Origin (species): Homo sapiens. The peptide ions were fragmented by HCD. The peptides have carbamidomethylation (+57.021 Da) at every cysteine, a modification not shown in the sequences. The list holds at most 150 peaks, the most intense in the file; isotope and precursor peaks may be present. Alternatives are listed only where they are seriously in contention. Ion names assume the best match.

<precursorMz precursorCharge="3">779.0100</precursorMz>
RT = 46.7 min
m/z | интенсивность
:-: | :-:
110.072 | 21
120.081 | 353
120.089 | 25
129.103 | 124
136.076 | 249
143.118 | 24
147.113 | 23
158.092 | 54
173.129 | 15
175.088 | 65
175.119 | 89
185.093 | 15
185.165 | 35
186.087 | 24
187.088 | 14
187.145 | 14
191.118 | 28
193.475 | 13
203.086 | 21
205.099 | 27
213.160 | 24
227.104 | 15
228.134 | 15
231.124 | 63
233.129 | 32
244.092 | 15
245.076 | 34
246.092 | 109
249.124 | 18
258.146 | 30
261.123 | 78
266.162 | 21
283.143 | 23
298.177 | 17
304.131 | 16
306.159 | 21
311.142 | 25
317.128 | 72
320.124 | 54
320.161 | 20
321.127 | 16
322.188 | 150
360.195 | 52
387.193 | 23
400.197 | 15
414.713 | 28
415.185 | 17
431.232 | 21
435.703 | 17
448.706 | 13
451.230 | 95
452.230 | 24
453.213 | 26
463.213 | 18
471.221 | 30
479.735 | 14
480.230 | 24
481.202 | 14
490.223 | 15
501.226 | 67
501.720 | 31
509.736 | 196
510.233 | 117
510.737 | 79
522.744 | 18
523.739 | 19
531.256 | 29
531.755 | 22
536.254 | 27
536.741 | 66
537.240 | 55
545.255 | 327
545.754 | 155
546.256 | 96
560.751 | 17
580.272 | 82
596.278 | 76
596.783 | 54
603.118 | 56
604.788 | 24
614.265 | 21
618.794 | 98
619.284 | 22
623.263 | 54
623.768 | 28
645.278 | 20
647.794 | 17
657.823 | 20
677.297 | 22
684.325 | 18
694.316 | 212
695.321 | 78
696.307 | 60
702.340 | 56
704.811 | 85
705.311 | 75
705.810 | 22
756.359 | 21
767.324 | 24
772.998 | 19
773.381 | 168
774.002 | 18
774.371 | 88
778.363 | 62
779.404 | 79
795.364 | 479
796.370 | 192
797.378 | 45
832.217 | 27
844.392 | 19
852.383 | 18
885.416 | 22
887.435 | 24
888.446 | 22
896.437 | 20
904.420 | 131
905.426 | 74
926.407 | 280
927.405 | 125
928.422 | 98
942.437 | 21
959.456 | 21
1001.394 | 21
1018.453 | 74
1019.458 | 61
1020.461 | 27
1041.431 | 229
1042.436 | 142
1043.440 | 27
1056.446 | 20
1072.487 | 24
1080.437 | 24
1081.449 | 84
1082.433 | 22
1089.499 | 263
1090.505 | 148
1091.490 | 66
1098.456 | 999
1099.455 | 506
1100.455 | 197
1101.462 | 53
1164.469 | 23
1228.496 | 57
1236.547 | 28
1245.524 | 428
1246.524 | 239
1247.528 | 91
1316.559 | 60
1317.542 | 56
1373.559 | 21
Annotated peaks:
y(1): 175.12
y(2): 322.19
y(3): 451.23
y(4): 580.27
y(5): 694.32
y(6): 795.36
y(7): 926.41
y(8): 1041.43
y(9): 1098.46
y(10): 1245.52
y(10) 2+: 623.26
y(11): 1316.56
b(2): 266.16
b(6): 702.34
b(7): 773.38
b(7) 2+: 387.19
b(8): 904.42
b(9): 1018.45
b(9) 2+: 509.74
b(10): 1089.50
b(10) 2+: 545.26
b(11) 2+: 618.79
b(13) 2+: 704.81
y(1)-NH3: 158.09
y(5)-NH3: 677.30
y(10)-NH3: 1228.50
y(10)-H2O 2+: 614.27
b(3)-NH3: 306.16
b(6)-H2O: 684.33
b(7)-NH3: 756.36
b(9)-NH3 2+: 501.23
b(10)-H2O 2+: 536.25
b(10)-NH3 2+: 536.74
b(13)-NH3 2+: 696.31
precursor-NH3 3+: 773.00
MA-CO internal: 175.09
NA internal: 186.09
MA internal: 203.09
GF internal: 205.10
NE internal: 244.09
MN internal: 246.09
FT internal: 249.12
TMA internal: 304.13
AMN internal: 317.13
FGD internal: 320.12
imm H: 110.07
imm F: 120.08
FGD internal 13C: 321.13
y(3) 13C: 452.23
b(9) 2+ 13C: 510.23
b(9) 2+ 13C2: 510.74
b(10)-NH3 2+ 13C: 537.24
b(10) 2+ 13C: 545.75
b(10) 2+ 13C2: 546.26
y(10) 2+ 13C: 623.77
y(5) 13C: 695.32
b(13) 2+ 13C: 705.31
b(13) 2+ 13C2: 705.81
y(6) 13C: 796.37
y(6) 13C2: 797.38
b(8) 13C: 905.43
y(7) 13C: 927.41
b(9) 13C: 1019.46
b(9) 13C2: 1020.46
y(8) 13C: 1042.44
y(8) 13C2: 1043.44
b(10) 13C: 1090.51
y(9) 13C: 1099.46
y(9) 13C2: 1100.46
y(9) 13C3: 1101.46
y(10) 13C: 1246.52
y(10) 13C2: 1247.53
Best match: KHGFTMAMNAFGDMTNEEFR picked at isotope +1, fairly confident, 90%
Modifications: none | Formula: C100H148N28O31S3 | Protein's organism: Homo sapiens | Residues whose order the peaks leave open: K1-H2, G3-M6